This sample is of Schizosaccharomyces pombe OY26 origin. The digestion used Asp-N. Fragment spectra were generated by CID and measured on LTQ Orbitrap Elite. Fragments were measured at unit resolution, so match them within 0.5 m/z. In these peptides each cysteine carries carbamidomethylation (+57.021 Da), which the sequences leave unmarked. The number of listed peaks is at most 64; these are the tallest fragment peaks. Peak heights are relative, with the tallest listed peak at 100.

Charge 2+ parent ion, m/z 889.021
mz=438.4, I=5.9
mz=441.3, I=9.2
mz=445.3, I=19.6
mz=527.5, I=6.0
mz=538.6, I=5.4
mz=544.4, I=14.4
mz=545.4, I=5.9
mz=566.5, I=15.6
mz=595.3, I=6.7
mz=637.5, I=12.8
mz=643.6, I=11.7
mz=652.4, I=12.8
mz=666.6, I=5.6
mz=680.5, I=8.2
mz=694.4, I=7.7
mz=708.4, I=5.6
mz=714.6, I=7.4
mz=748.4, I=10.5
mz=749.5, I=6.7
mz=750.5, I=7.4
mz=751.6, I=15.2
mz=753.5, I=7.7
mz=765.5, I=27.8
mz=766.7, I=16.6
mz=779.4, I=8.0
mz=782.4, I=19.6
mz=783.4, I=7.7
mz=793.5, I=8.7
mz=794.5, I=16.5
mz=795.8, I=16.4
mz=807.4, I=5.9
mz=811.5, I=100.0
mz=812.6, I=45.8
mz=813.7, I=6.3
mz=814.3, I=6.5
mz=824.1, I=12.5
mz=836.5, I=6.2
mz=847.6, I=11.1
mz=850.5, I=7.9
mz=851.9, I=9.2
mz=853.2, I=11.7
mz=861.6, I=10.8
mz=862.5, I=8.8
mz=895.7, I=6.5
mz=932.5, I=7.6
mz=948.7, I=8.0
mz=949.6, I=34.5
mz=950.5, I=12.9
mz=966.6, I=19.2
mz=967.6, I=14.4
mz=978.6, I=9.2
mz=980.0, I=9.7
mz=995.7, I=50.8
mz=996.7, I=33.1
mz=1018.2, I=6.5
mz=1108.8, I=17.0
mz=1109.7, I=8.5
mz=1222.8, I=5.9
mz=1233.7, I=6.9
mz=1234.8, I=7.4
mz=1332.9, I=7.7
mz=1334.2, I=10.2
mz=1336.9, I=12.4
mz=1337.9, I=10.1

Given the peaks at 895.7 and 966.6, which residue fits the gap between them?
The peaks are 70.9 apart, matching alanine (A) with residue mass 71.0.

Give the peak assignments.
y4 = 445.3 | y5 +V = 544.4 | y7 +AV = 714.6 | y8 +P = 811.5 | y10 +IA = 995.7 | y11 +I = 1108.8 | y12 +N = 1222.8 | y13 +N = 1336.9 | b5 = 441.3 | b8 +NNI = 782.4 | b9 +I = 895.7 | b10 +A = 966.6 | b13 +PAV = 1233.7 | b14 +V = 1332.9 | y8-H2O = 793.5 | y8-NH3 = 794.5 | y10-NH3 = 978.6 | b7-NH3 = 652.4 | b8-NH3 = 765.5 | b10-NH3 = 949.6 | y5 M+1 = 545.4 | b8-NH3 M+1 = 766.7 | b8 M+1 = 783.4 | y8 M+1 = 812.6 | b10-NH3 M+1 = 950.5 | b10 M+1 = 967.6 | y10 M+1 = 996.7 | y11 M+1 = 1109.7 | y13 M+1 = 1337.9

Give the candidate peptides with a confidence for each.
AVGNVNNIIAPAVVKANL (prob. 0.99)

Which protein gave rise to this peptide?
Enolase 1-1 (eno101, P40370), residues 65 to 82.

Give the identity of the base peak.
Peak at m/z 811.5, assigned y8: the last 8 residues (PAVVKANL), charge 1+.